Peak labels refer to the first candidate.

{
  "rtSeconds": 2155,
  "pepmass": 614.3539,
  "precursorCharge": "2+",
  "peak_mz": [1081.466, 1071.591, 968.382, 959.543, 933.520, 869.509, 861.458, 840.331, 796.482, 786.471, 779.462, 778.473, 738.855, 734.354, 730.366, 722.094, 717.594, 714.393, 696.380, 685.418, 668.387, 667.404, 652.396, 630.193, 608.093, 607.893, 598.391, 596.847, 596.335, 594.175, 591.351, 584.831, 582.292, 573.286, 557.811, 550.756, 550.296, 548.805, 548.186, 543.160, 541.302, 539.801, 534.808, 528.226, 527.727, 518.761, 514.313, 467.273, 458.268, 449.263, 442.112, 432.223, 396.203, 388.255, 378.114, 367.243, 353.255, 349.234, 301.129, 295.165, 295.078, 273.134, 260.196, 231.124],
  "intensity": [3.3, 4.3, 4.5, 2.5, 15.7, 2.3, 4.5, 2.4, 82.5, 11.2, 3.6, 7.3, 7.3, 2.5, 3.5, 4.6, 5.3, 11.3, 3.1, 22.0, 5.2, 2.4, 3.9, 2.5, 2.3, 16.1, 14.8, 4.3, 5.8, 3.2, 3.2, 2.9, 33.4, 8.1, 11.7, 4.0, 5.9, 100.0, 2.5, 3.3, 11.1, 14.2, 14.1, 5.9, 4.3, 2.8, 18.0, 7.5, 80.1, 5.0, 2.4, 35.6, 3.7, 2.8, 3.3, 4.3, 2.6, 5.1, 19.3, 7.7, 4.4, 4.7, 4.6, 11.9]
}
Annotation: 295.165 is y2 +YL | 432.223 is y3 +H | 714.393 is y6 +PGK | 861.458 is y7 +F | 1071.591 is y9 +PI | 367.243 is b3 +RPI | 514.313 is b4 +F | 668.387 is b6 +PG | 796.482 is b7 +K | 467.273 is b8++ +H | 548.805 is b9++ +Y | 349.234 is b3-H2O | 778.473 is b7-H2O | 779.462 is b7-NH3 | 458.268 is b8-H2O++ | 539.801 is b9-H2O++ | 273.134 is internal-HY-CO | 301.129 is internal-HY
Leading candidate: RPIFPGKHYL
Chance of being right: 99%
Explained intensity: 58%
Backbone bonds with an ion: 7 of 9
Observed mass: 1226.693 Da
Order not fixed by the main ion series: P2-I3, P5-G6

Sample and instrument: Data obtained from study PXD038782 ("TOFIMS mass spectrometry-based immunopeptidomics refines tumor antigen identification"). The sample was prepared from Homo sapiens. Protease digestion: not performed. Fragmentation = CID.